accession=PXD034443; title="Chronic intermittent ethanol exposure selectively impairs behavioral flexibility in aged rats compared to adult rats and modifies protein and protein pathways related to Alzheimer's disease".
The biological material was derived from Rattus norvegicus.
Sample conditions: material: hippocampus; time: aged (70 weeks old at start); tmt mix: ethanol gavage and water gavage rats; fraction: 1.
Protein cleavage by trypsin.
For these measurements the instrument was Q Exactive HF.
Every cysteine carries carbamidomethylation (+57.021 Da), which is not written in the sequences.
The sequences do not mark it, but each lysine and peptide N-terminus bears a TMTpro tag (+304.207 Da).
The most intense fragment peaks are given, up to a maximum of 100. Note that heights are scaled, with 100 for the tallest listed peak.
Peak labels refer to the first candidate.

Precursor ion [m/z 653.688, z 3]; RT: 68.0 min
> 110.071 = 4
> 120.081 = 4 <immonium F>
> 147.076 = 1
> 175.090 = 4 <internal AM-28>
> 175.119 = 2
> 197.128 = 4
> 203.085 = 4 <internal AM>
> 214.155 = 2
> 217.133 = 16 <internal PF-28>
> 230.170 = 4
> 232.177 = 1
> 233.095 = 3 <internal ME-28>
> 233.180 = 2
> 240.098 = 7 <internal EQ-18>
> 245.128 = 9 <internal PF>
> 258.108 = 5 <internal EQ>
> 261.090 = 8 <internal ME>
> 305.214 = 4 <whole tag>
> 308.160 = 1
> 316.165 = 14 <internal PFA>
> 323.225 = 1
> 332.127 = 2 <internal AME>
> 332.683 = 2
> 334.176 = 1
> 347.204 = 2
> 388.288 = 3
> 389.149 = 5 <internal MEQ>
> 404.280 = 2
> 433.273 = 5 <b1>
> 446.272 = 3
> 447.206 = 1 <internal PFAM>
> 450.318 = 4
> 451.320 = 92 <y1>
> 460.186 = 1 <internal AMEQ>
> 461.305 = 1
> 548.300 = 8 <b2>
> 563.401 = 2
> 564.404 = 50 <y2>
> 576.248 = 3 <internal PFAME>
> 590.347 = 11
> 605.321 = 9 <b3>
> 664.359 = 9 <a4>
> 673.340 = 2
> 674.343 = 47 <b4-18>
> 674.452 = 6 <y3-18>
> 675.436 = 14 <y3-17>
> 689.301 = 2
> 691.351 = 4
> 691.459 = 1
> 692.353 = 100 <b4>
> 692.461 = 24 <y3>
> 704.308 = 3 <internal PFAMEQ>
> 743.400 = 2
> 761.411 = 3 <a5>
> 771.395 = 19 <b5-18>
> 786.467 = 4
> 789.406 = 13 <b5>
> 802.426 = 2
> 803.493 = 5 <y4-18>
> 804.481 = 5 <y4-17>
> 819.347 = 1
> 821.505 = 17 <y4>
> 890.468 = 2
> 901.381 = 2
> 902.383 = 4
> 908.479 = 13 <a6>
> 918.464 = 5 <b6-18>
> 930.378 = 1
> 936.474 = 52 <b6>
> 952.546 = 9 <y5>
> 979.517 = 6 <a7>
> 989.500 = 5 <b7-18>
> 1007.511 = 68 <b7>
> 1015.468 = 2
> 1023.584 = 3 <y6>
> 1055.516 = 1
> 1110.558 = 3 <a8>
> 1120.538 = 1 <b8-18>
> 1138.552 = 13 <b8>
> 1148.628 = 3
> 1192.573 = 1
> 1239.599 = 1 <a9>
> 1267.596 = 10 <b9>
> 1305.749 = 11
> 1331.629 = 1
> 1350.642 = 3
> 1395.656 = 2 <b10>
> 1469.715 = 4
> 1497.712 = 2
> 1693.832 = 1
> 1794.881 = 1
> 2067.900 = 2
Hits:
* QDGSPFAMEQIK (0.99)
Chemical formula: C74[13C]14H141N17[15N]4O26S; Intensity explained: 86%; From protein: 3-hydroxyisobutyryl-CoA hydrolase, mitochondrial (Hibch, Q5XIE6); Location: 285-296; Organism: Rattus norvegicus; Residues the ladder does not order: none